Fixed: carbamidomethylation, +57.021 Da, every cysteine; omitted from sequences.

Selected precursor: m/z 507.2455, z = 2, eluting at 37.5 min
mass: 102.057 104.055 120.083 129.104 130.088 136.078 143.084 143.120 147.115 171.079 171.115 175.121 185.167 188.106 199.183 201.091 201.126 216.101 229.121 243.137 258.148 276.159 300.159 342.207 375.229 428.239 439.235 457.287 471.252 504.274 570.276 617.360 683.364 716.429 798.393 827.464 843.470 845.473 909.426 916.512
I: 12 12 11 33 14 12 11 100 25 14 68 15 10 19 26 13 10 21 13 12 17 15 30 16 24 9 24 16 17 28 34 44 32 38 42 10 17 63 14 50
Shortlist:
  NTDLMTYR (99%)
PTMs: none; Elemental formula: C42H68N12O15S; Mass error: +11.5 ppm; Share of listed intensity explained: 21%; Cleavages seen: 5 of 7; Protein's organism: Brochothrix thermosphacta; Neutral mass: 1012.476 Da; Residues the ladder does not order: N1-T2, T6-Y7
Peaks accounted for: immonium M 104.055; immonium Y 136.078; y1+ 175.121; a2+ 188.106; b2+ 216.101; y3+ 439.235; y4+ 570.276; y5+ 683.364; y6+ 798.393

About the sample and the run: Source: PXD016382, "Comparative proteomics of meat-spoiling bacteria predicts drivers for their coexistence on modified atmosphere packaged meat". Experimental condition: material: bacterial cells; medium: meat simulation medium; time: exponential growth phase. enzyme=trypsin. Run on Q Exactive HF-X, fragmented with HCD.